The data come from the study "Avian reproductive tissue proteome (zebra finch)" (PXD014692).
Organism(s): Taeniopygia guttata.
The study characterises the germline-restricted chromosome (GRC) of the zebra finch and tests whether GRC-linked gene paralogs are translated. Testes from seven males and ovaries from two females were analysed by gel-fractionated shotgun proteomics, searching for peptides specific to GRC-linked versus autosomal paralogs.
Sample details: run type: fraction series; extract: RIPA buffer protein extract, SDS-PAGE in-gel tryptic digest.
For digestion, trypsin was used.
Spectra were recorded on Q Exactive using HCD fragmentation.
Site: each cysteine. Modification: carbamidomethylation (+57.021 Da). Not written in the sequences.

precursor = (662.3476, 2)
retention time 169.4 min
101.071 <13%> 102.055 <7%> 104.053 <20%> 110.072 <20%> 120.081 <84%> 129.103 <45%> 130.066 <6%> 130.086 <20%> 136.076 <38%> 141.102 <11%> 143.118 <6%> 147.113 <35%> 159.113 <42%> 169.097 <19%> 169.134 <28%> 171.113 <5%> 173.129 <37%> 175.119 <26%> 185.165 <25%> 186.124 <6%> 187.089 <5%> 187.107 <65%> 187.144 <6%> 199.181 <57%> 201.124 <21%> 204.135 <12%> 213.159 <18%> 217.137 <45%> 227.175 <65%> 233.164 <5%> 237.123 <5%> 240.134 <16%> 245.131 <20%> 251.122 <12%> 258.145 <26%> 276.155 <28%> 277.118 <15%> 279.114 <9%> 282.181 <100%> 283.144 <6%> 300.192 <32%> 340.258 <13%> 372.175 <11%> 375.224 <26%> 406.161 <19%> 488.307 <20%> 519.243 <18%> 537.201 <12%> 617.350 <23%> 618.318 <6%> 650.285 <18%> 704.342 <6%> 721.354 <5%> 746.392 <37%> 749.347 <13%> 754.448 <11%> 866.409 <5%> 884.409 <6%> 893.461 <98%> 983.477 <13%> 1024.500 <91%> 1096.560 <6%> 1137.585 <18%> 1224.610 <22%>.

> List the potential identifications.
VSIMFEQ[+0.9840]LVEK
Est. probability: 99%
Lower-ranked matches: none close

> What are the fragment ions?
282.181 -> b3-H2O, 893.461 -> y7, 1024.500 -> y8, 120.081 -> Imm-F, 187.107 -> b2, 217.137 -> int. IM-CO, 129.103 -> y1-H2O, 159.113 -> a2, 746.392 -> y6, 173.129 -> int. SI-CO, 147.113 -> y1, 300.192 -> b3, 276.155 -> y2, 375.224 -> y3, 258.145 -> y2-H2O, 185.165 -> int. LV-CO, 617.350 -> y5, 1224.610 -> y10, 201.124 -> int. SI, 130.086 -> y1-NH3, 245.131 -> int. IM, 488.307 -> y4, 104.053 -> Imm-M, 169.097 -> b2-H2O, 406.161 -> int. FEQ[+0.9840], 1137.585 -> y9, 213.159 -> int. LV, 519.243 -> int. FEQ[+0.9840]L, 277.118 -> int. FE, 251.122 -> int. MF-CO, 537.201 -> int. MFEQ[+0.9840], 372.175 -> int. EQ[+0.9840]L, 279.114 -> int. MF, 102.055 -> Imm-E

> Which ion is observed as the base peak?
Assignment for m/z 282.181: b3-H2O, i.e. the first 3 residues (VSI), charge 1+ after loss of water.